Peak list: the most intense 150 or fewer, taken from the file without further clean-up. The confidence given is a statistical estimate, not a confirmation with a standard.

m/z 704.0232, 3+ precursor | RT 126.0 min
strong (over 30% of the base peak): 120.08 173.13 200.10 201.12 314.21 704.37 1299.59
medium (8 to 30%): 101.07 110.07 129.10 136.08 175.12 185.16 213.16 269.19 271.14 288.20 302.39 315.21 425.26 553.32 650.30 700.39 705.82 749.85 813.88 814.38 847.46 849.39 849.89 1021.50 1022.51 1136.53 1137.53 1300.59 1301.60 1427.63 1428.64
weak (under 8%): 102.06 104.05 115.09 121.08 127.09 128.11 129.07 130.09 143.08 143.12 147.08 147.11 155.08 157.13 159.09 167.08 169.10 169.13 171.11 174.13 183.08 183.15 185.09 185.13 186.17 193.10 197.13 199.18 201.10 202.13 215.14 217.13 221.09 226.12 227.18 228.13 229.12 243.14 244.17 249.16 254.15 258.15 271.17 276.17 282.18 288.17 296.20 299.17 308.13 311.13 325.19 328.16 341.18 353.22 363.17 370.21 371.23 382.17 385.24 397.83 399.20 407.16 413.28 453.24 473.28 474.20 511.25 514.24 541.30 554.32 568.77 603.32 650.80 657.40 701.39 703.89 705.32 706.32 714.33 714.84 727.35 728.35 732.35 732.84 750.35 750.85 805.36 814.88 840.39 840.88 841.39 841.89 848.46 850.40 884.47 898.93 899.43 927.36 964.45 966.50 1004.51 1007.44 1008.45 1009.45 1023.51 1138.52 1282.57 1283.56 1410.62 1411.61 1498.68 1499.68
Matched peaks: b2 201.12, a2 173.13, b3 314.21, internal AQ 200.10, y9 1299.59, Imm-F 120.08, y8 1136.53, y1 175.12, internal LV-CO 185.16, y7 1021.50, y9 isotope 1300.59, Imm-Y 136.08, y14++ isotope 849.89, y3 425.26, y5 700.39, y8 isotope 1137.53, y14++ 849.39, y2 288.20, internal AAQ 271.14, internal LV 213.16, y4 553.32, y7 isotope 1022.51, y11++ 749.85, y10 1427.63, y13++ 813.88, y13++ isotope 814.38, y10-NH3++ 705.82, Imm-Q 101.07, y6 847.46, y10 isotope 1428.64, y9 2nd isotope 1301.60, Imm-H 110.07, b3 isotope 315.21, y9++ 650.30, y15++ isotope 899.43, y11++ isotope 750.35, internal VAG 228.13, y10-NH3++ isotope 706.32, y10++ 714.33, b4 413.28, y10++ isotope 714.84, a2 isotope 174.13, y11 1498.68, y6 isotope 848.46, b2 isotope 202.13, y14++ 2nd isotope 850.40, internal AG 129.07, y5 isotope 701.39, internal LL 227.18, y15++ 898.93, internal VA-CO 143.12, internal VA 171.11, y4 isotope 554.32, y13++ 2nd isotope 814.88, y14-NH3++ isotope 841.39, y11 isotope 1499.68, internal VAGA 299.17, y9++ isotope 650.80, internal AA 143.08, internal AQ isotope 201.10, y14-NH3++ 840.88, y7 2nd isotope 1023.51, b3-H2O 296.20, y11++ 2nd isotope 750.85, internal GAAQ 328.16, y8 2nd isotope 1138.52, internal LV-CO isotope 186.17, Imm-F isotope 121.08, y2-NH3 271.17, y13-NH3++ 805.36, y14-H2O++ 840.39, internal AA-CO 115.09, internal LL-CO 199.18, y9-NH3 isotope 1283.56, y9-NH3 1282.57, y7++ 511.25, internal AQY 363.17, y8++ 568.77, y14-NH3++ 2nd isotope 841.89, internal QYD 407.16
Best hit: SLLVAGAAQYDC[+71.0371]FFQHLR, fairly high, 90%
Modified residues: propionamide on C12
Elemental formula: C96H144N26O26S
Theoretical neutral mass: 2109.0466 Da
Mass error: +0.6 ppm
Matched intensity: 76%
Observed mass: 2109.048 Da
Residues the ladder does not order: S1-L2, G6-A7

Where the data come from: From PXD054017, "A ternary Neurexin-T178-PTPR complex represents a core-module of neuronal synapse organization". Organisms in this study: Mus musculus and Rattus norvegicus. Recorded for this sample: material: brain membrane fraction; treatment: none (input membranes); method: Q Exactive HF-X, HCD top25. The digestion used trypsin. Precursor fragmentation: HCD.